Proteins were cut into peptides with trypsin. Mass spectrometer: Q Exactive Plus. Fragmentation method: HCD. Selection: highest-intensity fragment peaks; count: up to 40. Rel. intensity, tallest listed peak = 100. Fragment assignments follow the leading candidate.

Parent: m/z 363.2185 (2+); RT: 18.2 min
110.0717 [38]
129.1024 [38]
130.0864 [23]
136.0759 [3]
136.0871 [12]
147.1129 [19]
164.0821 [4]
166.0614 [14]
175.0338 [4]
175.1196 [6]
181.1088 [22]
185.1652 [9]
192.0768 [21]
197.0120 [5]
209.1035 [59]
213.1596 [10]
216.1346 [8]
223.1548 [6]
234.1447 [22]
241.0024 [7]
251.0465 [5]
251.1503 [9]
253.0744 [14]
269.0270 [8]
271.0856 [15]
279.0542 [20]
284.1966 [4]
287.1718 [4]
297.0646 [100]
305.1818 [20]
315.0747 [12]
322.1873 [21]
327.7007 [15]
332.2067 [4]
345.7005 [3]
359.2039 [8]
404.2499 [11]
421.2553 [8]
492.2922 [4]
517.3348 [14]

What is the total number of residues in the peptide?
The peptide is 7 residues long.

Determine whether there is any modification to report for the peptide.
No.

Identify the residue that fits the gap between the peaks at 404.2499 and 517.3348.
The difference is 113.0849, which corresponds to leucine or isoleucine (L/I), residue mass 113.0841.

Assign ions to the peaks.
b2 209.1035, imm. H 110.0717, y1-H2O 129.1024, y1-NH3 130.0864, y2 234.1447, a2 181.1088, b3 322.1873, y3 305.1818, y1 147.1129, y6++ 327.7007, y5 517.3348, y4 404.2499, int LV 213.1596, int LV-CO 185.1652, int HL 251.1503, b4 421.2553, y2-H2O 216.1346, int HL-CO 223.1548, y3-H2O 287.1718, int LVA 284.1966, b5 492.2922

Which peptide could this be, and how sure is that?
AHLVASK (near certain, 99%)

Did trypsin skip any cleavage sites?
No site was missed.